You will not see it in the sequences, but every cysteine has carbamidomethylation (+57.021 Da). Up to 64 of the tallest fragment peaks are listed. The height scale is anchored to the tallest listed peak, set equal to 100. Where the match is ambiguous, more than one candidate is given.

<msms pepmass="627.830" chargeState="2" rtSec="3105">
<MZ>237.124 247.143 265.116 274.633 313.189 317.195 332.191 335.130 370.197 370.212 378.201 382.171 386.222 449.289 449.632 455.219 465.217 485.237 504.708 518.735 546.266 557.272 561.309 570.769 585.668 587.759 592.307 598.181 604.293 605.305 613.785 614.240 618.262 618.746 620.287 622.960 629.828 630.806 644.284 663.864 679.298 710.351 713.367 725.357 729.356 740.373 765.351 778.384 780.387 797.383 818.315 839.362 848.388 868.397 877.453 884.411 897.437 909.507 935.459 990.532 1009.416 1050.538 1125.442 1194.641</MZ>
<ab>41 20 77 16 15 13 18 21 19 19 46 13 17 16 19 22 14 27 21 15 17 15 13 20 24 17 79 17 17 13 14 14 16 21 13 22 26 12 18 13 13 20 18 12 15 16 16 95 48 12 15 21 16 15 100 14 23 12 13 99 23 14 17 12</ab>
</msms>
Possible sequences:
  TYIVWSSTAAR: 0.99
Mods: none
Molecular formula: C57H87N15O17
Matched intensity: 36%
Cleavages seen: 5 of 10
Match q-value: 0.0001
From protein: Phosphohistidine phosphatase (SAMN05444388_1025, A0A1M5IBK5)
Residues: 47-57
Organism: Flavobacterium johnsoniae
Observed mass: 1253.645 Da
Order not fixed by the main ion series: T1-Y2, S6-T8, A9-R11
Labelled peaks:
237.124: a2
265.116: b2
317.195: y3
378.201: b3
592.307: y6
778.384: y7
877.453: y8
990.532: y9

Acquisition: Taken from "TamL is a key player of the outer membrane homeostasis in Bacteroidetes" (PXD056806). Species sampled: Flavobacterium johnsoniae. Digestion of the proteins employed trypsin. The instrument used was timsTOF Pro.